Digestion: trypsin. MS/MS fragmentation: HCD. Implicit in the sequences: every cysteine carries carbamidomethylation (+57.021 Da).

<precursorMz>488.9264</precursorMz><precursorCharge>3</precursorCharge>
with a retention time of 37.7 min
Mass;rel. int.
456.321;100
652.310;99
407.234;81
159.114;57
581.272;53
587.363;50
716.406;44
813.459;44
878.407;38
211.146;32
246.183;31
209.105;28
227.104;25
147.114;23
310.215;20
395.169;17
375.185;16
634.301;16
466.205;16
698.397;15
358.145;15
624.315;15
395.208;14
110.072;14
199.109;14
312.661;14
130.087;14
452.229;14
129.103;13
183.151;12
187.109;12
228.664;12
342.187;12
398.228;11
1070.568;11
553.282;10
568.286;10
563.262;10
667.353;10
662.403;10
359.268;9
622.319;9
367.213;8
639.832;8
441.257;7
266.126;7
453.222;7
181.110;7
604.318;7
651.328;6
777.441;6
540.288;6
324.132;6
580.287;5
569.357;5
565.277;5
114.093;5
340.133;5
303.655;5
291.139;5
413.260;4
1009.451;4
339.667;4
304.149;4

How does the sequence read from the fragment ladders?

The precursor ion at m/z 488.9264 carries charge 3+, so its neutral mass is 1463.757 Da.

y ladder (C-terminus first), start = water + proton (19.018):
y1 147.114: +128.096 = K
y2 246.183: +99.069 = V
y3 359.268: +113.085 = L/I
y4 456.321: +97.053 = P
y5 587.363: +131.042 = M
y6 716.406: +129.043 = E
y7 813.459: +97.053 = P
y 1070.568: +257.109 = maybe A + W, or E + Q; order not shown
The gap from the last y ion to the whole peptide (MH+) is 394.20, which corresponds to a gap of unknown composition

b ladder, starting at 1.007 for a proton, read from the N-terminus:
b2 187.109: +186.102 = maybe S + V; order not shown
b4 395.208: +208.099 = maybe A + H; order not shown
b5 452.229: +57.021 = G
b6 581.272: +129.043 = perhaps E
b7 652.310: +71.038 = A
b9 878.407: +226.097 = maybe E + P; order not shown
b10 1009.451: +131.044 = M

Putting the steps together: [gap 186.102][gap 208.099]G[gap 129.043]APEMPLVK. This is not a full sequence. Leu and Ile weigh the same, so both are written L.

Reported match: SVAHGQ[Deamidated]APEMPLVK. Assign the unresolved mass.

The gap of 186.102 is SV, calculated 186.100.
The gap of 208.099 is AH, calculated 208.096.
The gap of 129.043 is Q[Deamidated], calculated 129.043.
The whole peptide comes to 1463.744 Da, against 1463.757 measured.

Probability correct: 0.99
Ions assigned: 110.072 [imm H] | 129.103 [y1-H2O] | 130.087 [y1-NH3] | 147.114 [y1] | 159.114 [a2] | 181.110 [int AH-CO] | 183.151 [int PL-CO] | 187.109 [b2] | 199.109 [int PE-CO] | 209.105 [int AH] | 211.146 [int PL] | 227.104 [int PE] | 228.664 [y4++] | 246.183 [y2] | 266.126 [int AHG] | 291.139 [b6++] | 310.215 [int PLV] | 324.132 [int HGQ[Deamidated]] | 340.133 [int PEM-H2O] | 342.187 [int MPL] | 358.145 [int PEM] | 359.268 [y3] | 367.213 [a4] | 375.185 [b8++] | 395.169 [int AHGQ[Deamidated]] | 395.208 [b4] | 398.228 [y7-H2O++] | 407.234 [y7++] | 441.257 [int MPLV] | 452.229 [b5] | 456.321 [y4] | 563.262 [b6-H2O] | 568.286 [int PEMPL] | 581.272 [b6] | 587.363 [y5] | 604.318 [y11++] | 624.315 [a7] | 634.301 [b7-H2O] | 639.832 [y12++] | 652.310 [b7] | 667.353 [int PEMPLV] | 698.397 [y6-H2O] | 716.406 [y6] | 813.459 [y7] | 878.407 [b9] | 1009.451 [b10] | 1070.568 [y10]